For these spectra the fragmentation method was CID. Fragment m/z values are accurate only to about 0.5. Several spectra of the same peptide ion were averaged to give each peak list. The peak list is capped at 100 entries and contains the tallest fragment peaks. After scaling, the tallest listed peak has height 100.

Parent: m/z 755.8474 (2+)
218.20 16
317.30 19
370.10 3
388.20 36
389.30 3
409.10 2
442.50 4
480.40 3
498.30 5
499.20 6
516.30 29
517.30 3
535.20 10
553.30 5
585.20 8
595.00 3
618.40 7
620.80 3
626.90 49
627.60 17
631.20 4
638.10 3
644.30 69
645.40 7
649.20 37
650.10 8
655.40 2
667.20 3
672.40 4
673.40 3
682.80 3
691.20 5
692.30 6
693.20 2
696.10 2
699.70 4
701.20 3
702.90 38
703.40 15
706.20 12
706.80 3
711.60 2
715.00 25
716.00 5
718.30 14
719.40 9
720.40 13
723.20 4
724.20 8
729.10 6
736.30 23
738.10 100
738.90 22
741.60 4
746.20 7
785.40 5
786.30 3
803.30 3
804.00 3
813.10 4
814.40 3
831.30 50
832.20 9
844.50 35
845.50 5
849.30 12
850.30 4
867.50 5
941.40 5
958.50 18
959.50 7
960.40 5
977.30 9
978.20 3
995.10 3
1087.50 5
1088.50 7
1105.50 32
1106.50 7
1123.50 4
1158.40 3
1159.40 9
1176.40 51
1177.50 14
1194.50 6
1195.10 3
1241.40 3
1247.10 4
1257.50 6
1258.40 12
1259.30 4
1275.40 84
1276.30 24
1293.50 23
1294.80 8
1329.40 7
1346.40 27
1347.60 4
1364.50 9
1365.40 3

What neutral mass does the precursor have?
Computed: 1509.680 Da. Method: (m/z − 1.00728) × 2.

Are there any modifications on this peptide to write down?
Yes, this peptide has oxidation on M3 and oxidation on M4.

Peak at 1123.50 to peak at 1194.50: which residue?
The gap amounts to 71.00; the matching residue is alanine (A) at residue mass 71.04.

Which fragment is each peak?
218.20 = y2, 317.30 = y3, 388.20 = y4, 516.30 = y5, 644.30 = y6, 844.50 = y8, 958.50 = y9, 1105.50 = y10, 626.90 = y11^2, 667.20 = b5, 1123.50 = b9, 1194.50 = b10, 1293.50 = b11, 1364.50 = b12, 498.30 = y5-H2O, 1087.50 = y10-H2O, 1088.50 = y10-NH3, 535.20 = b4-H2O, 649.20 = b5-H2O, 736.30 = b6-H2O, 849.30 = b7-H2O, 977.30 = b8-H2O, 1176.40 = b10-H2O, 389.30 = y4 isotope, 517.30 = y5 isotope, 645.40 = y6 isotope, 845.50 = y8 isotope, 959.50 = y9 isotope, 978.20 = b8-H2O isotope, 1177.50 = b10-H2O isotope, 1365.40 = b12 isotope

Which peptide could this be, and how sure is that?
1) EEM[+15.9949]M[+15.9949]NSIQQAVAK: very high, 99%

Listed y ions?
y2, y3, y4, y5, y6, y8, y9, y10 and y11.

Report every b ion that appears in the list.
b5, b9, b10, b11 and b12.